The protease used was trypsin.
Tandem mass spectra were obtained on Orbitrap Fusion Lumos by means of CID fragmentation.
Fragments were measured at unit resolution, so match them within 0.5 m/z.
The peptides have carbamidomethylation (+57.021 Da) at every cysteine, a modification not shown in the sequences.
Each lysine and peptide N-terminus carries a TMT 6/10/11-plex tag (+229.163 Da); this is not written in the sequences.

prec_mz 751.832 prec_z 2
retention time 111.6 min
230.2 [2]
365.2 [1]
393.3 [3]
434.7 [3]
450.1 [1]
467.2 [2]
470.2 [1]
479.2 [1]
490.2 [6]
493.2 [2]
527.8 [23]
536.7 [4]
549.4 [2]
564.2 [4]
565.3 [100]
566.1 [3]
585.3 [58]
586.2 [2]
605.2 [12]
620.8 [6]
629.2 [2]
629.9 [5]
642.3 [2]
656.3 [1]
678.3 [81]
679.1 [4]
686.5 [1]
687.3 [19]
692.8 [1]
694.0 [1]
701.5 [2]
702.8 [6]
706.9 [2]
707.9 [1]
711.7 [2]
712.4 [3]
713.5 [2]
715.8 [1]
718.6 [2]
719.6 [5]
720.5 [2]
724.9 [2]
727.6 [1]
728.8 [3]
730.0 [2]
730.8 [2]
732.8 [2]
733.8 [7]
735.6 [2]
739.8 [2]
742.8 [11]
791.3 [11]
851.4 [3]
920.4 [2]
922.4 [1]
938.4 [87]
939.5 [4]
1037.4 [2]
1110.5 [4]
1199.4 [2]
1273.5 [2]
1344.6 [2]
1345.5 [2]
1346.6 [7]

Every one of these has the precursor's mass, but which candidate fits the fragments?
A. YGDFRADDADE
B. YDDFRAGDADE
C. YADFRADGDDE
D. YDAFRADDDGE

Which one? A, YGDFRADDADE.

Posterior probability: 0.99
Interpreted peaks: 393.3 (b1), 564.2 (y5), 565.3 (b3), 566.1 (b3 isotope), 585.3 (b8^2+), 620.8 (b9^2+), 678.3 (b10^2+), 712.4 (b4), 713.5 (b4 isotope), 742.8 (precursor-18^2+), 791.3 (y7), 851.4 (b5-17), 938.4 (y8), 939.5 (b6), 1110.5 (y10)